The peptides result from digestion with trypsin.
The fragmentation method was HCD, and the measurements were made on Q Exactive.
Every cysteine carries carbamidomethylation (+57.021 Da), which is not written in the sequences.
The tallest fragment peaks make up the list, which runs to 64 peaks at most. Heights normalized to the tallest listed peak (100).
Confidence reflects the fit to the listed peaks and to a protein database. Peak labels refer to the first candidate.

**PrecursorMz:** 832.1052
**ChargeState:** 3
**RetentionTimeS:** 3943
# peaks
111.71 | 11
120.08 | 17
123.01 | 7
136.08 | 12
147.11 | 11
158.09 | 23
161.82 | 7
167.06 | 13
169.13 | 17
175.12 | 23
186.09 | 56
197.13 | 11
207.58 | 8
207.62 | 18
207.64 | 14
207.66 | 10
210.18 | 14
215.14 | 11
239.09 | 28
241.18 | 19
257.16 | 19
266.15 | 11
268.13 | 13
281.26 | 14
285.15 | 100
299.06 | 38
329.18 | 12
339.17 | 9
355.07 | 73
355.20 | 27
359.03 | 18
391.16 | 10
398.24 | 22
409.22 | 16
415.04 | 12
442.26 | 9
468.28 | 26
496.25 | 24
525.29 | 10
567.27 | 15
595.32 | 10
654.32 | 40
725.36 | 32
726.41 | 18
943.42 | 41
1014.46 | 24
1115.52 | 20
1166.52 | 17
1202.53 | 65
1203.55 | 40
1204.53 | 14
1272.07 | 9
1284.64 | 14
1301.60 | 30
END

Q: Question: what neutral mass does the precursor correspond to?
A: A neutral mass of 2493.294 Da follows from (m/z − 1.00728) × 3.

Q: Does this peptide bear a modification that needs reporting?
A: Yes, the following: dioxidation on W18.

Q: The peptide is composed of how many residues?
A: 25 residues in total.

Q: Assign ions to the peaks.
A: 175.12: y1 +R; 409.22: y3 +SF; 496.25: y4 +S; 654.32: y6 +SA; 725.36: y7 +A; 943.42: y8 +W[Dioxidation]; 1014.46: y9 +A; 1115.52: y10 +T; 1202.53: y11 +S; 1301.60: y12 +V; 186.09: b2 +NA; 285.15: b3 +V; 398.24: b4 +L; 726.41: b8; 268.13: b3-NH3; 595.32: b7-H2O; 158.09: a2; 257.16: a3; 169.13: PV-CO internal; 197.13: PV internal; 329.18: LASG internal; 355.20: SGLP internal; 391.16: TAW[Dioxidation] internal; 468.28: PVSAL internal; 120.08: imm. F

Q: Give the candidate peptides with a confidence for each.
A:
1) NAVLASGLPVSALVSTAW[Dioxidation]ASASSFR (90%)

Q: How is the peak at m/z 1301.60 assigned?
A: The peak at m/z 1301.60 comes from y12, that is, the last 12 residues (VSTAWASASSFR), charge 1+.

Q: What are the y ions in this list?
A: y1, y3, y4, y6, y7, y8, y9, y10, y11 and y12.

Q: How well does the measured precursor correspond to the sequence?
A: The m/z should be 832.1027 in theory, so the error is +3.0 ppm.